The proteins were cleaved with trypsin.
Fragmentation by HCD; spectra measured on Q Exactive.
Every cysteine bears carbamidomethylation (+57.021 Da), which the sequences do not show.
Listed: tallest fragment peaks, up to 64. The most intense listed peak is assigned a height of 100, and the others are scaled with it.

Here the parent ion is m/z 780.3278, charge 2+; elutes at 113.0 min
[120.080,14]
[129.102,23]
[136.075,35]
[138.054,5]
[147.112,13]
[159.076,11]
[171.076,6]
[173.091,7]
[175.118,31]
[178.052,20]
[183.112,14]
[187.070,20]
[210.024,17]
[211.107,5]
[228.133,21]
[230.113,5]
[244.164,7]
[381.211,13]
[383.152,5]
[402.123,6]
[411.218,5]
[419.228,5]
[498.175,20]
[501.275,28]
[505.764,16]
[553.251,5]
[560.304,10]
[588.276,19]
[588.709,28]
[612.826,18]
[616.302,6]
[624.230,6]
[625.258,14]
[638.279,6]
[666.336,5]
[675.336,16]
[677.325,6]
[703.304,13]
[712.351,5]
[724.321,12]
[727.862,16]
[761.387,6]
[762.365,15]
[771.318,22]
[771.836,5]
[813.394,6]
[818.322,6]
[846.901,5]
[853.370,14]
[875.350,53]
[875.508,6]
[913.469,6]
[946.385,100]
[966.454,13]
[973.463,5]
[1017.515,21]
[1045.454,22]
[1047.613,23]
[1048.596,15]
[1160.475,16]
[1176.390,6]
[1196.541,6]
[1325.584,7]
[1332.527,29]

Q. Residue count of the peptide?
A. The peptide is 14 residues long.

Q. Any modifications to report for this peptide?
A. No.

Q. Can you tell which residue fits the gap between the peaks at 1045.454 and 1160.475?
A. Observed difference: 115.021. Matching residue: aspartate (D). Residue mass: 115.027.

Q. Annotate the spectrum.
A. 175.118: y_1, 588.276: y_4, 703.304: y_5, 818.322: y_6, 875.350: y_7, 946.385: y_8, 1045.454: y_9, 1160.475: y_10, 1332.527: y_12, 228.133: b_2, 211.107: b_2-NH3, 383.152: b_4-NH3, 498.175: b_5-NH3, 724.321: b_8-H2O, 771.318: prec-H2O^2+, 402.123: NGDD internal, 136.075: immonium Y

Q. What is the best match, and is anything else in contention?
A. LNGDDVAGDDYSYR, 0.90

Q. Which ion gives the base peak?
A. m/z 946.385, ion y_8, the last 8 residues (AGDDYSYR), charge 1+.

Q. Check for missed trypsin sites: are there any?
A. No missed cleavages.